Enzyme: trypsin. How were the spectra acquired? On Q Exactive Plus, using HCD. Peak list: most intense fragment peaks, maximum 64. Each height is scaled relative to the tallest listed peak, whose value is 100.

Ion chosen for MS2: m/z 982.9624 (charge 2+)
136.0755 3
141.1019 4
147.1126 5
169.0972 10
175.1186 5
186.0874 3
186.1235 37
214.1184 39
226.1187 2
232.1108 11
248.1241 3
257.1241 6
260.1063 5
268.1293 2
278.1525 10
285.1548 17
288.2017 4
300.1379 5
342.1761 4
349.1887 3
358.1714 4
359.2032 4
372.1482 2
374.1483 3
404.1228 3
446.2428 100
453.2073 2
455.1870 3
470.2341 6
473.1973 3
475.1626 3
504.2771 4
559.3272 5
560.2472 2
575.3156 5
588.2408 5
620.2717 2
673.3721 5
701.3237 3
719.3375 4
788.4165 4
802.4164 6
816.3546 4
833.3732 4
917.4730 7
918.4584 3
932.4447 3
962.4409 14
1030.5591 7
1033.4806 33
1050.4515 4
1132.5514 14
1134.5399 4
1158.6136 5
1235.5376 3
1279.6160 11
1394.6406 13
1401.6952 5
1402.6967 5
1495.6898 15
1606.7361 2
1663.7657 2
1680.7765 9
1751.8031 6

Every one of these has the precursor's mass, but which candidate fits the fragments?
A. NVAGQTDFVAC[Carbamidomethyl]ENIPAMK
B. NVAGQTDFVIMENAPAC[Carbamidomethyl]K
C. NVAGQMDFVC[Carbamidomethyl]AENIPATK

A. Match counts for b and y ions: 21 for A, 14 for B and 9 for C.

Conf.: almost certain, 99%
Peaks accounted for:
internal PA-CO	141.10
y1+	147.11
internal PA	169.10
internal GQ	186.09
a2+	186.12
b2+	214.12
internal AGQ	257.12
b3-NH3+	268.13
y2+	278.15
b3+	285.15
internal PAM	300.14
b4+	342.18
y3+	349.19
internal AGQT	358.17
internal C[Carbamidomethyl]EN	404.12
y4+	446.24
b5-NH3+	453.21
b5+	470.23
internal AC[Carbamidomethyl]EN	475.16
y5+	559.33
y6+	673.37
y7+	802.42
b8-NH3+	816.35
b8+	833.37
b9+	932.44
y8+	962.44
y9+	1033.48
y10+	1132.55
y11+	1279.62
y12+	1394.64
y13+	1495.69
y14-NH3+	1606.74
y15+	1680.78
y16+	1751.80